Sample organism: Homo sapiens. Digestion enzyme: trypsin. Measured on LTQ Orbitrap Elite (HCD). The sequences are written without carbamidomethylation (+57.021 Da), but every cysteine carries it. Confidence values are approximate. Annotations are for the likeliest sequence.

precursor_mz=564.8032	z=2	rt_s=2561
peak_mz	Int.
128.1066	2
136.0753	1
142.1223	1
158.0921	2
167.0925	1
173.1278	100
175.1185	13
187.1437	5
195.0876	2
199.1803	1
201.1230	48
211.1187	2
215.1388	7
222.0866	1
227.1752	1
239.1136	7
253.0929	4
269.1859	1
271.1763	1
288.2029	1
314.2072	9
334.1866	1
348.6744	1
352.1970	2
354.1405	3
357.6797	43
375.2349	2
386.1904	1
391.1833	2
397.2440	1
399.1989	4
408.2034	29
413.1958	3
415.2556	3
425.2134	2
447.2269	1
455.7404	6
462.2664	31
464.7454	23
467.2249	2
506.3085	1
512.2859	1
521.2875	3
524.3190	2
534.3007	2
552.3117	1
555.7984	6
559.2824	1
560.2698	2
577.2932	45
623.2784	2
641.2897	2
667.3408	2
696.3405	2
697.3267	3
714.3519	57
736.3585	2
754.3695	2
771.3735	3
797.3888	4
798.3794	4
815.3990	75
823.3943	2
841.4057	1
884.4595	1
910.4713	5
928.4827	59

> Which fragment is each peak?
  175.1185 y1 +R
  288.2029 y2 +I
  375.2349 y3 +S
  462.2664 y4 +S
  577.2932 y5 +D
  714.3519 y6 +H
  357.6797 y6++
  815.3990 y7 +T
  408.2034 y7++
  928.4827 y8 +L
  464.7454 y8++
  521.2875 y9++ +I
  201.1230 b2 +SI
  314.2072 b3 +L
  415.2556 b4 +T
  552.3117 b5 +H
  667.3408 b6 +D
  754.3695 b7 +S
  841.4057 b8 +S
  158.0921 y1-NH3
  271.1763 y2-NH3
  559.2824 y5-H2O
  560.2698 y5-NH3
  696.3405 y6-H2O
  697.3267 y6-NH3
  348.6744 y6-H2O++
  797.3888 y7-H2O
  798.3794 y7-NH3
  399.1989 y7-H2O++
  910.4713 y8-H2O
  455.7404 y8-H2O++
  512.2859 y9-H2O++
  397.2440 b4-H2O
  534.3007 b5-H2O
  736.3585 b7-H2O
  823.3943 b8-H2O
  173.1278 a2
  524.3190 a5
  555.7984 precursor-H2O++
  187.1437 internal LT-CO
  199.1803 internal IL-CO
  211.1187 internal TH-CO
  215.1388 internal LT
  227.1752 internal IL
  239.1136 internal TH
  253.0929 internal HD
  334.1866 internal LTH-H2O
  352.1970 internal LTH
  354.1405 internal THD
  467.2249 internal LTHD

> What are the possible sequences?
{"SILTHDSSIR": "99%"}

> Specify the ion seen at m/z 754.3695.
That's b7 at m/z 754.3695, in other words the first 7 residues (SILTHDS), charge 1+.

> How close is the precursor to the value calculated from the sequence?
The expected m/z is 564.8040, making the error -1.5 ppm.